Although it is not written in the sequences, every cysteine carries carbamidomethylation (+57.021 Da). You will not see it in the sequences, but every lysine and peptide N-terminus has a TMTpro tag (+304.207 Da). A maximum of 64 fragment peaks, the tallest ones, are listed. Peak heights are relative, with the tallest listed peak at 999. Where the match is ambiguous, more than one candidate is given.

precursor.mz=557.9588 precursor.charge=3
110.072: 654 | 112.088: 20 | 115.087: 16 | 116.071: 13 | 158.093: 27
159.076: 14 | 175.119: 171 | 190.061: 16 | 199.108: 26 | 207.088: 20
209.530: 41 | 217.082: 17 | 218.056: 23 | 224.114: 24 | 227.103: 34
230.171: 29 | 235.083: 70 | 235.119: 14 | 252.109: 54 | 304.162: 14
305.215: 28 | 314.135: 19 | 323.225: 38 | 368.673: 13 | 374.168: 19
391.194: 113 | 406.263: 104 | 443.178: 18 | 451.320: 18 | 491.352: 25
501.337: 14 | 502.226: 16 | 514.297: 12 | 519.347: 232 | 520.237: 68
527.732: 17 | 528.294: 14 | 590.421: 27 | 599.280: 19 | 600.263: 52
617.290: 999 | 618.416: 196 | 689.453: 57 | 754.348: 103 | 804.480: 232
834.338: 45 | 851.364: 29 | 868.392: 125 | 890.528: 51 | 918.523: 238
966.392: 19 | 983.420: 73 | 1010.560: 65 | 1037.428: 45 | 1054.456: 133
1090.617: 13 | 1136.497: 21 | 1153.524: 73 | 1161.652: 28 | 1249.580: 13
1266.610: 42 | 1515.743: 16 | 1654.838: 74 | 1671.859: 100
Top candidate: TLVADNHPESER - 99%
Elemental formula: C64[13C]7H115N19[15N]2O25
Precursor error: -0.2 ppm
Protein: Spectrin beta chain (LOC103066834, A0A9F2N7W4)
Residues: 1656-1667
Taxon: Python bivittatus
Precursor neutral mass: 1670.855 Da
Order not shown by the fragments: none
Matched peaks: 110.07 (imm H), 112.09 (imm R-NH3), 158.09 (y1-NH3), 175.12 (y1), 199.11 (int PE-CO), 217.08 (int ES), 227.10 (int PE), 235.12 (int HP), 252.11 (y4-NH3^2), 304.16 (y2), 305.22 (cleaved tag), 314.14 (int PES), 368.67 (y6-H2O^2), 374.17 (y3-NH3), 391.19 (y3), 406.26 (b1), 443.18 (int PESE), 491.35 (a2), 501.34 (b2-H2O), 502.23 (y4-H2O), 519.35 (b2), 520.24 (y4), 527.73 (y9^2), 528.29 (b7^2), 590.42 (a3), 599.28 (y5-H2O), 600.26 (y5-NH3), 617.29 (y5), 618.42 (b3), 689.45 (b4), 754.35 (y6), 804.48 (b5), 851.36 (y7-NH3), 868.39 (y7), 890.53 (a6), 918.52 (b6), 966.39 (y8-NH3), 983.42 (y8), 1037.43 (y9-NH3), 1054.46 (y9), 1136.50 (y10-NH3), 1153.52 (y10), 1249.58 (y11-NH3), 1266.61 (y11), 1671.86 (precursor)

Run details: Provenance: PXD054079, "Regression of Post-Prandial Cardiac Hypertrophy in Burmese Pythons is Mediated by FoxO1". Source species: Python bivittatus. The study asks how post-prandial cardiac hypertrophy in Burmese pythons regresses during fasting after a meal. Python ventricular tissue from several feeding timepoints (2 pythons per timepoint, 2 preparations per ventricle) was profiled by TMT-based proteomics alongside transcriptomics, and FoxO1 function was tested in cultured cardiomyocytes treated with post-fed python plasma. Sample details: material: heart ventricle tissue; mixed: pooled feeding timepoints (TMT multiplex). Protease: trypsin. Acquired on Q Exactive HF-X. The peak lists were processed by MaxQuant, which moves fragments of known charge to their 1+ m/z.